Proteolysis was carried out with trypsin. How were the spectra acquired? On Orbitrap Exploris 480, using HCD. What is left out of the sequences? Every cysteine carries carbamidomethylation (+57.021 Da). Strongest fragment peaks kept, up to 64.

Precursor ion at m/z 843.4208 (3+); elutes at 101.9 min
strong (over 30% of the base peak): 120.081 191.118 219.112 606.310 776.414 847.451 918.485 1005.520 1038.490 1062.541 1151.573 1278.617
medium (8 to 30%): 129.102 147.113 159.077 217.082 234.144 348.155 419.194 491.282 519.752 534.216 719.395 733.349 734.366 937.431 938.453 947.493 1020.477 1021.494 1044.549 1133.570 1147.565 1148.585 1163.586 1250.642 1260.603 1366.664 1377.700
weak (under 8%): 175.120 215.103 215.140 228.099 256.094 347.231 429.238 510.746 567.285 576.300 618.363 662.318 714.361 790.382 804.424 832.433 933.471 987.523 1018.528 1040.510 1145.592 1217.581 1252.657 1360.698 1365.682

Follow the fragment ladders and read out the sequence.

With m/z 843.4208 and charge 3+, the precursor has a neutral mass of 2527.241 Da.

y ions: C-terminus first, starting mass water plus a proton (19.018):
y1 147.113: +128.095 = K
y2 234.144: +87.031 = S
y3 347.231: +113.087 = L/I
y5 491.282: +144.051 = a gap, perhaps G + S
y6 606.310: +115.028 = D
y7 719.395: +113.085 = L/I
y8 776.414: +57.019 = G
y9 847.451: +71.037 = A
y10 918.485: +71.034 = A
y11 1005.520: +87.035 = S
y12 1062.541: +57.021 = G
y13 1163.586: +101.045 = T
y14 1278.617: +115.031 = D
y15 1377.700: +99.083 = V
Going from the last y ion to the whole peptide (MH+): 1150.55 = a gap of unknown composition

b series, reading in from the N-terminus, initial value a proton (1.007):
b2 219.112: +218.105 = a gap, perhaps A + F
b3 348.155: +129.043 = E
b4 419.194: +71.039 = A
b5 534.216: +115.022 = D
b6 662.318: +128.102 = K
b7 733.349: +71.031 = A
b8 790.382: +57.033 = G
b9 937.431: +147.049 = F
b10 1038.490: +101.059 = T
b11 1151.573: +113.083 = L/I
b12 1250.642: +99.069 = V
b13 1365.682: +115.040 = D

Combined: [218.105 Da]EADKAGFTLVDTGSAAGLD[144.051 Da]LSK. These steps give only the mass of each gap. I and L are not distinguished.

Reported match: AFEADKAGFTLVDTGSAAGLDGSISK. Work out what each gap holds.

- AF: calculated 218.106, observed 218.105
- GS: calculated 144.053, observed 144.051
Peptide mass: 2527.244 Da (calculated).

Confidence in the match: 0.99
Assigned peaks:
120.081 → imm(F)
129.102 → y1-18
147.113 → y1
159.077 → internal TG
191.118 → a2
215.103 → internal VD
215.140 → internal TL
217.082 → internal DT
219.112 → b2
234.144 → y2
347.231 → y3
348.155 → b3
419.194 → b4
491.282 → y5
510.746 → b10-18(2+)
519.752 → b10(2+)
534.216 → b5
567.285 → b11-18(2+)
576.300 → b11(2+)
606.310 → y6
662.318 → b6
719.395 → y7
733.349 → b7
776.414 → y8
790.382 → b8
847.451 → y9
918.485 → y10
937.431 → b9
987.523 → y11-18
1005.520 → y11
1020.477 → b10-18
1038.490 → b10
1062.541 → y12
1133.570 → b11-18
1145.592 → y13-18
1151.573 → b11
1163.586 → y13
1250.642 → b12
1260.603 → y14-18
1278.617 → y14
1365.682 → b13
1377.700 → y15